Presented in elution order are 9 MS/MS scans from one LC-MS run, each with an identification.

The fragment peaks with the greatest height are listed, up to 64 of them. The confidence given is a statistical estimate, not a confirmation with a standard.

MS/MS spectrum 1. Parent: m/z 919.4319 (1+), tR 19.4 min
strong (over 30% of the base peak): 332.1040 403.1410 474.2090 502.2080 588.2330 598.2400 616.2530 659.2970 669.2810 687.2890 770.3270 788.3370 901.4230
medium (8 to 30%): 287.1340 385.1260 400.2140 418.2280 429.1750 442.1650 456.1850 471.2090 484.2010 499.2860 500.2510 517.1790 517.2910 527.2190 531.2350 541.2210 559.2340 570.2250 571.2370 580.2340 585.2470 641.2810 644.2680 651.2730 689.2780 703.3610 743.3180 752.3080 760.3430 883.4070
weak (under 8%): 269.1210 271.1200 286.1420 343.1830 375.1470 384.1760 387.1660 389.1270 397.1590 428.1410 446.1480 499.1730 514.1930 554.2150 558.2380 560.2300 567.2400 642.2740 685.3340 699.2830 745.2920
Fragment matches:
m/z 418.2280: y5+
m/z 517.2910: y6+ +V
m/z 703.3610: y8+ +DA
m/z 332.1040: b3+ +SED
m/z 403.1410: b4+ +A
m/z 502.2080: b5+ +V
m/z 559.2340: b6+ +G
m/z 616.2530: b7+ +G
m/z 687.2890: b8+ +A
m/z 788.3370: b9+ +T
m/z 400.2140: y5-H2O+
m/z 499.2860: y6-H2O+
m/z 685.3340: y8-H2O+
m/z 484.2010: b5-H2O+
m/z 541.2210: b6-H2O+
m/z 598.2400: b7-H2O+
m/z 669.2810: b8-H2O+
m/z 770.3270: b9-H2O+
m/z 375.1470: a4+
m/z 474.2090: a5+
m/z 531.2350: a6+
m/z 659.2970: a8+
m/z 760.3430: a9+
m/z 901.4230: precursor-H2O+
m/z 286.1420: internal-DAV
m/z 287.1340: internal-GGAT
m/z 560.2300: b6+ M+1
Best hit: SEDAVGGATL
Estimated confidence: 0.99

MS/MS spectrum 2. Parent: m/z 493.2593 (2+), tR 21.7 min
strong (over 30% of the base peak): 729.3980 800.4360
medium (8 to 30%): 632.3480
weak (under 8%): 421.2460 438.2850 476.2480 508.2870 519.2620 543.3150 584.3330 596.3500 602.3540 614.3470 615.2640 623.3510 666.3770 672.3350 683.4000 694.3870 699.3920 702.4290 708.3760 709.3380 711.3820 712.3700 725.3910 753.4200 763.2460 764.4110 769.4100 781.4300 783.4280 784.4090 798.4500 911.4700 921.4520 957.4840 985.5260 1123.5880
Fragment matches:
m/z 519.2620: y4+
m/z 632.3480: y5+ +L
m/z 729.3980: y6+ +P
m/z 800.4360: y7+ +A
m/z 623.3510: b6+
m/z 694.3870: b7+ +A
m/z 781.4300: b8+ +S
m/z 614.3470: y5-H2O+
m/z 711.3820: y6-H2O+
m/z 712.3700: y6-NH3+
m/z 911.4700: y8-NH3+
m/z 764.4110: b8-NH3+
m/z 753.4200: a8+
m/z 985.5260: precursor+
m/z 438.2850: internal-APLR
Best hit: GQAPLRASW
Estimated confidence: 0.99

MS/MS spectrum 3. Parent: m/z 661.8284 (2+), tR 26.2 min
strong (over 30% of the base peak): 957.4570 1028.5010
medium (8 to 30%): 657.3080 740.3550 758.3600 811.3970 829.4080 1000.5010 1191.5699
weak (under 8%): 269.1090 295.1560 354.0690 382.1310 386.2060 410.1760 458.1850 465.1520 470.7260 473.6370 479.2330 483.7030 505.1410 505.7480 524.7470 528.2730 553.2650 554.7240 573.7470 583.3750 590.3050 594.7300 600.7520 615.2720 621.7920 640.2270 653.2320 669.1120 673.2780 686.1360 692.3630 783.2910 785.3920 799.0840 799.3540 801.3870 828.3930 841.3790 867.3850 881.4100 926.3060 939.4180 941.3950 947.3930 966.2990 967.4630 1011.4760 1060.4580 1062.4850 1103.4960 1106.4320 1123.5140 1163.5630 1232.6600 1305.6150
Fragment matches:
m/z 295.1560: y2+ +YL
m/z 528.2730: b4+
m/z 657.3080: b5+ +E
m/z 758.3600: b6+ +T
m/z 829.4080: b7+ +A
m/z 957.4570: b8+ +Q
m/z 479.2330: b8++
m/z 1028.5010: b9+ +A
m/z 1191.5699: b10+ +Y
m/z 740.3550: b6-H2O+
m/z 811.3970: b7-H2O+
m/z 939.4180: b8-H2O+
m/z 470.7260: b8-NH3++
m/z 1011.4760: b9-NH3+
m/z 505.7480: b9-H2O++
m/z 1000.5010: a9+
m/z 1163.5630: a10+
Best hit: REEIETAQAYL
Estimated confidence: 0.99

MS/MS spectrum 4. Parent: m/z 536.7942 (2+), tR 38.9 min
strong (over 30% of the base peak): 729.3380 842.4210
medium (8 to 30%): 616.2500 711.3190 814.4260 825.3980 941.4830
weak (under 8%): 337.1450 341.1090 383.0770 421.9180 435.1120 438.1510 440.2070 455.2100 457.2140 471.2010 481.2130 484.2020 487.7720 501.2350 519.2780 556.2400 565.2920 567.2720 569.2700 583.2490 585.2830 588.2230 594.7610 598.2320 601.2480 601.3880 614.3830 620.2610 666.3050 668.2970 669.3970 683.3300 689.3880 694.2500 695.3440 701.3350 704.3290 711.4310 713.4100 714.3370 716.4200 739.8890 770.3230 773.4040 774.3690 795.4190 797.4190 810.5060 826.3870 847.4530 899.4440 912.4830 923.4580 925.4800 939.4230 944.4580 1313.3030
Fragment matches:
m/z 501.2350: b4+
m/z 616.2500: b5+ +D
m/z 729.3380: b6+ +L
m/z 842.4210: b7+ +L
m/z 941.4830: b8+ +V
m/z 797.4190: y7-H2O+
m/z 484.2020: b4-NH3+
m/z 598.2320: b5-H2O+
m/z 711.3190: b6-H2O+
m/z 825.3980: b7-NH3+
m/z 923.4580: b8-H2O+
m/z 701.3350: a6+
m/z 814.4260: a7+
Best hit: KEQDDLLVL
Estimated confidence: 0.99

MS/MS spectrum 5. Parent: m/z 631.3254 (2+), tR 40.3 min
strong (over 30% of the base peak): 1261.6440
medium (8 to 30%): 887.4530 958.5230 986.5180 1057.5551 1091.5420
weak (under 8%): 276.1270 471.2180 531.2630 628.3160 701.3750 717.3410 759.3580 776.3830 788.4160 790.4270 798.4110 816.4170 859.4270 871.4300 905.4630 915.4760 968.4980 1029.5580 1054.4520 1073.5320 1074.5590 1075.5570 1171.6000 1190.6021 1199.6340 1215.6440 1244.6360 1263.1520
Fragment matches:
m/z 276.1270: y2+ +AW
m/z 790.4270: y6+
m/z 905.4630: y7+ +D
m/z 1091.5420: y8+ +W
m/z 1190.6021: y9+ +V
m/z 628.3160: b5+
m/z 759.3580: b6+ +M
m/z 887.4530: b7+ +K
m/z 986.5180: b8+ +V
m/z 1057.5551: b9+ +A
m/z 1073.5320: y8-H2O+
m/z 968.4980: b8-H2O+
m/z 958.5230: a8+
m/z 1029.5580: a9+
m/z 1261.6440: precursor+
m/z 531.2630: internal-DRMK
Best hit: AVWDRMKVAW
Estimated confidence: 0.99

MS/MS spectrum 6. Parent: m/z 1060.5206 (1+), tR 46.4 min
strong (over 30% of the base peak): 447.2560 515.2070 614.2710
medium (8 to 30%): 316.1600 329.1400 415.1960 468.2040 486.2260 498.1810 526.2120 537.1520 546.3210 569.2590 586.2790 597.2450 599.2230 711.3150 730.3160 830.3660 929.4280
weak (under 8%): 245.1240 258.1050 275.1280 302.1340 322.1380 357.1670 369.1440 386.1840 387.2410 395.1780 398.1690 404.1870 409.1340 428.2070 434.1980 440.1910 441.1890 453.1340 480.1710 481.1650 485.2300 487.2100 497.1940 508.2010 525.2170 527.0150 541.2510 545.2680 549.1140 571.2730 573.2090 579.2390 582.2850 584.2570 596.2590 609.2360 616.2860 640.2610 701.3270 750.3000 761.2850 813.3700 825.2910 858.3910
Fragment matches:
m/z 447.2560: y4+
m/z 546.3210: y5+ +V
m/z 258.1050: b3+ +GEA
m/z 515.2070: b5+ +QE
m/z 614.2710: b6+ +V
m/z 711.3150: b7+ +P
m/z 858.3910: b8+ +F
m/z 929.4280: b9+ +A
m/z 497.1940: b5-H2O+
m/z 498.1810: b5-NH3+
m/z 596.2590: b6-H2O+
m/z 597.2450: b6-NH3+
m/z 487.2100: a5+
m/z 586.2790: a6+
m/z 245.1240: internal-PF
m/z 316.1600: internal-PFA
m/z 329.1400: internal-EAQ
m/z 357.1670: internal-QEV
m/z 428.2070: internal-AQEV
Best hit: GEAQEVPFAL
Estimated confidence: 0.99

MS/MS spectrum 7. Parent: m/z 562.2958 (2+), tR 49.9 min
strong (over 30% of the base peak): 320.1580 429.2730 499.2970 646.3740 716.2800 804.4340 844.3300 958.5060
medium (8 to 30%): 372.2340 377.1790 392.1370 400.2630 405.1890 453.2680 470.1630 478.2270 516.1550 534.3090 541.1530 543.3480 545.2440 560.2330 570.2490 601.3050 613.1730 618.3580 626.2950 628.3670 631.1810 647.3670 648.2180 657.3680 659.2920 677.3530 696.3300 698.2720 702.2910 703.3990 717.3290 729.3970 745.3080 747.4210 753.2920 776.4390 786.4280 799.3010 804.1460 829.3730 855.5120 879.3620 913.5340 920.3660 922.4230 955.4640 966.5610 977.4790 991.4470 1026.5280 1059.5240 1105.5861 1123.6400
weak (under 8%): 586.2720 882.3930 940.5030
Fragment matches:
m/z 320.1580: y3+ +PGF
m/z 377.1790: y4+ +G
m/z 478.2270: y5+ +T
m/z 696.3300: y7+ +AF
m/z 499.2970: b4+
m/z 646.3740: b5+ +F
m/z 747.4210: b6+ +T
m/z 804.4340: b7+ +G
m/z 958.5060: b9+ +PG
m/z 977.4790: y9-H2O+
m/z 729.3970: b6-H2O+
m/z 786.4280: b7-H2O+
m/z 940.5030: b9-H2O+
m/z 400.2630: a3+
m/z 776.4390: a7+
m/z 405.1890: internal-WAF
m/z 647.3670: b5+ M+1
Best hit: KLWAFTGPGF
Estimated confidence: 0.99
Looks chimeric with: FEDPAVGQFL, 2+, precursor 561.77. Ions: b3+ 392.1370, b5+ 560.2330, b6+ 659.2920, b9+ 991.4470

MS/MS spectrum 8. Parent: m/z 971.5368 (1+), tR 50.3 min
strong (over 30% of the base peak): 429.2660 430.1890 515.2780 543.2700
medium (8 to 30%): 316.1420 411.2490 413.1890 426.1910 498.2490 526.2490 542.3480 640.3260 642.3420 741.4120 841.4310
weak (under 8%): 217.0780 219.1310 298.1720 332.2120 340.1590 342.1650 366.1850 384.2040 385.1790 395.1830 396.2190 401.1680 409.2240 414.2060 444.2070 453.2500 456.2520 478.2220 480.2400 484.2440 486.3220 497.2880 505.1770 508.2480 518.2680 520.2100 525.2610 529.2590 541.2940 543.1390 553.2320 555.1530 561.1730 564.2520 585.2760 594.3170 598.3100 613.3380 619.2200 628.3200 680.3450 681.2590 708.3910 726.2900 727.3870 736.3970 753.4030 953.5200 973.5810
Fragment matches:
m/z 219.1310: y2+ +SL
m/z 332.2120: y3+ +L
m/z 429.2660: y4+ +P
m/z 542.3480: y5+ +I
m/z 217.0780: b2+ +SE
m/z 316.1420: b3+ +V
m/z 430.1890: b4+ +N
m/z 543.2700: b5+ +I
m/z 640.3260: b6+ +P
m/z 753.4030: b7+ +L
m/z 411.2490: y4-H2O+
m/z 525.2610: b5-H2O+
m/z 526.2490: b5-NH3+
m/z 515.2780: a5+
m/z 953.5200: precursor-H2O+
m/z 298.1720: internal-PLS
Best hit: SEVNIPLSL
Estimated confidence: 0.99

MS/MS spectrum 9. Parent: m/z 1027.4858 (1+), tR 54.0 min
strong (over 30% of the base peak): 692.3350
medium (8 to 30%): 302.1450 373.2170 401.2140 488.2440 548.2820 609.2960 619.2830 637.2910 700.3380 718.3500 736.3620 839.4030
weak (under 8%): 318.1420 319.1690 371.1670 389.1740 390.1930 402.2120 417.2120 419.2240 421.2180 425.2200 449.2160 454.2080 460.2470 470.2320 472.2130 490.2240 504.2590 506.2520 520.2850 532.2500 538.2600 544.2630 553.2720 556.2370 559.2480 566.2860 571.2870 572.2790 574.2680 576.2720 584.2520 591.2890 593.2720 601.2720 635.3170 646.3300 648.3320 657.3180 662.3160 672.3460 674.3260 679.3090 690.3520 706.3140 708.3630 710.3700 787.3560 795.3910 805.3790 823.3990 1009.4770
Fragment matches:
m/z 538.2600: y4+
m/z 692.3350: y6+ +PG
m/z 839.4030: y7+ +F
m/z 490.2240: b5+
m/z 637.2910: b6+ +F
m/z 736.3620: b7+ +V
m/z 823.3990: b8+ +S
m/z 674.3260: y6-H2O+
m/z 472.2130: b5-H2O+
m/z 619.2830: b6-H2O+
m/z 718.3500: b7-H2O+
m/z 805.3790: b8-H2O+
m/z 609.2960: a6+
m/z 708.3630: a7+
m/z 795.3910: a8+
m/z 1009.4770: precursor-H2O+
m/z 302.1450: internal-FPG
m/z 401.2140: internal-PGFV
m/z 449.2160: internal-FPGF
m/z 488.2440: internal-PGFVS
m/z 402.2120: internal-PGFV M+1
Best hit: STFPGFVSW
Estimated confidence: 0.99

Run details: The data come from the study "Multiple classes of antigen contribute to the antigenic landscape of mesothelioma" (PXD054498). This sample is of Homo sapiens origin. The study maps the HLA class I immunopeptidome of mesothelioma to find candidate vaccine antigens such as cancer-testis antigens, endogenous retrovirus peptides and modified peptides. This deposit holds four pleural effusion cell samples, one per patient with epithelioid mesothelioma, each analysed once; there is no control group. Conditions of this sample: material: pleural effusion cells; clinical group: epithelioid malignant pleural mesothelioma; extract: HLA class I peptides (W6/32 immunoprecipitation). The peptides were analyzed without enzymatic digestion. The spectra were recorded on Bruker Daltonics timsTOF series.